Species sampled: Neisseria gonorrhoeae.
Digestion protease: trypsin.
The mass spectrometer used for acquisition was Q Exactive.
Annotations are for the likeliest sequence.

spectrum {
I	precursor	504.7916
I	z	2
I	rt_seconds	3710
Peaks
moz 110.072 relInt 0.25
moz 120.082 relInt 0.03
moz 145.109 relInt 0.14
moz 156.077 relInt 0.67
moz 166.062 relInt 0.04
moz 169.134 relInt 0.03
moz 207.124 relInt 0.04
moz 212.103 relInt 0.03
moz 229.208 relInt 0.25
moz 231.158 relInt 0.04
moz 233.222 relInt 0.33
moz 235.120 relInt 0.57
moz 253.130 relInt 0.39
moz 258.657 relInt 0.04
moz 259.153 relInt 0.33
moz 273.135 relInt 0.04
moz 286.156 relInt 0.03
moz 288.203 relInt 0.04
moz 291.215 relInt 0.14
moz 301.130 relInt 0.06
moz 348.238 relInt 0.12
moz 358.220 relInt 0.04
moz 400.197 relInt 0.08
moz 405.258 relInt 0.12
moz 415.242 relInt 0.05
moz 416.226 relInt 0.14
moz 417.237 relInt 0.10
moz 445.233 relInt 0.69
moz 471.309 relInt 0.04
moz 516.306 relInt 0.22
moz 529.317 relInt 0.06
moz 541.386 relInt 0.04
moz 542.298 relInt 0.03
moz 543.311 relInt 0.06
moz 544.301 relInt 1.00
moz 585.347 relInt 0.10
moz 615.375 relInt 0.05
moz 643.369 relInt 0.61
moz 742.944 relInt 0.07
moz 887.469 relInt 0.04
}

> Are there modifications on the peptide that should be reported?
Yes, record an iTRAQ 4-plex tag on the N-terminus.

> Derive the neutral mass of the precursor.
Result 1007.569 Da; calc: (m/z − 1.00728) × 2.

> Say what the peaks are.
y1 +H (156.077), y2 +P (253.130), b1 +(itraq4)-N (259.153), b2 +W (445.233), b3 +V (544.301), b4 +V (643.369), y2-H2O (235.120), a1 (231.158), a2 (417.237), a3 (516.306), a4 (615.375), internal-WV (286.156), H immonium (110.072), cleaved tag (145.109)

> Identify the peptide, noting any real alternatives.
(itraq4)-NWVVIPH
Chance of being right: 0.98

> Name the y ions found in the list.
y1 and y2.

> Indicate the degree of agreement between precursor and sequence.
With a calculated m/z of 504.7910, the error comes to +1.2 ppm.

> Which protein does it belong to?
Acetyltransferase component of pyruvate dehydrogenase complex (aceF, A0AAX2TS42), residues 313 to 319.